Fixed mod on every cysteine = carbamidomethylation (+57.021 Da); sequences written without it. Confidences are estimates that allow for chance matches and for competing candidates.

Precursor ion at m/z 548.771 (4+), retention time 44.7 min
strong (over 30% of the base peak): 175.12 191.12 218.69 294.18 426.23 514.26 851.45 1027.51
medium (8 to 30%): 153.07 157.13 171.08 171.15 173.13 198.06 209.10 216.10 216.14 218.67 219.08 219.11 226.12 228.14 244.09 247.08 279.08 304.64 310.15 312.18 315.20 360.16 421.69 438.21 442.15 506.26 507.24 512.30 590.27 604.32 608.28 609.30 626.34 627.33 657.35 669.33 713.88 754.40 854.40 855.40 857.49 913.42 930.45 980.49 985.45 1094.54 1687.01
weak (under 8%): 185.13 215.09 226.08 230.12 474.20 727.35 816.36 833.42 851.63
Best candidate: AHTQSTIDMLNEPQNSLHR
Reliability: 99%
Mods: none
Calculated mass: 2191.0440 Da
Bond coverage: 14 of 18
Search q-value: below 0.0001
Source protein: MICOS complex subunit (Mic26-27, Q9VEY5)
Location: 102-120
Neutral mass: 2191.055 Da
Residues the ladder does not order: A1-H2, S5-I7, S16-L17
Peaks accounted for:
y1 +R 175.12
y2 +H 312.18
y4 +SL 512.30
y5 +N 626.34
y6 +Q 754.40
y7 +P 851.45
y7^2 426.23
y8 +E 980.49
y9 +N 1094.54
y10^2 +L 604.32
y12^2 +DM 727.35
b2 +AH 209.10
b3 +T 310.15
b4 +Q 438.21
b8 854.40
b9 +M 985.45
b5-H2O 507.24
b6-H2O 608.28
b6-H2O^2 304.64
internal-IDM 360.16
internal-DMLN 474.20

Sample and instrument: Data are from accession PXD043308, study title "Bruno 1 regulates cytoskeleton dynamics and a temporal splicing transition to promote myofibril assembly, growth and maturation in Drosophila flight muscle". Origin (species): Drosophila melanogaster. Recorded for this sample: material: flight muscle. The digesting enzyme was trypsin. How were the spectra acquired? On Q Exactive HF, using HCD.